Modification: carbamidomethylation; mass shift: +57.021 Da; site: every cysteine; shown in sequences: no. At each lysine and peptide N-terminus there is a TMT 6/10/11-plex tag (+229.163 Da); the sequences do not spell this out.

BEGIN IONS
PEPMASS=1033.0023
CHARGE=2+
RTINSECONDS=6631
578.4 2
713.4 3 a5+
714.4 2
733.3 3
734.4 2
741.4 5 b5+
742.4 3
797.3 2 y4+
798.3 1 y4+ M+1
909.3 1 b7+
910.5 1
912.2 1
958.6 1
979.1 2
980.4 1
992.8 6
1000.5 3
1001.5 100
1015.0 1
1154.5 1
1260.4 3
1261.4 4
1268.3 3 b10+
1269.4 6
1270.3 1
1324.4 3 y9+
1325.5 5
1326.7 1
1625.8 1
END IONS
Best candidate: FSGGYPALMDCM[Oxidation]NK
Assignment confidence: 90%
PTMs: oxidation on M12; Calculated monoisotopic mass: 2063.9884 Da; Precursor mass error: +0.8 ppm; Explained intensity: 11%; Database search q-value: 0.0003; From protein: Protein NipSnap homolog 1 (NIPSNAP1, Q9BPW8); Protein positions: 128-141; Protein's organism: Homo sapiens; Precursor neutral mass: 2063.990 Da; Order not shown by the fragments: F1-Y5, P6-A7, L8-D10, C11-K14

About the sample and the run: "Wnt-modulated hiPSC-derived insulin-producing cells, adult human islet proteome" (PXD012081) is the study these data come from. The analysed material came from Homo sapiens. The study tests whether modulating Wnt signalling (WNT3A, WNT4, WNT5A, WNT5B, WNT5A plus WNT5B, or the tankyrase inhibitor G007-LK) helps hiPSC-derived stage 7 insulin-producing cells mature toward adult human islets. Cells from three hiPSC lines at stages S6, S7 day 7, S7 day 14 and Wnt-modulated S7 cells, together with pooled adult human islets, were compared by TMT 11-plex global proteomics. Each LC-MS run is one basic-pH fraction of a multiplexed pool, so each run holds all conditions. Conditions of this sample: run type: fraction series; material: hiPSC-derived pancreatic endocrine cells and adult pancreatic islets (mixed in TMT pool); extract: basic pH reversed-phase peptide fraction. The proteins were cleaved with trypsin. The measurements used Orbitrap Fusion as the mass spectrometer and CID for fragmentation. Fragment masses are of low resolution, good to about 0.5 m/z.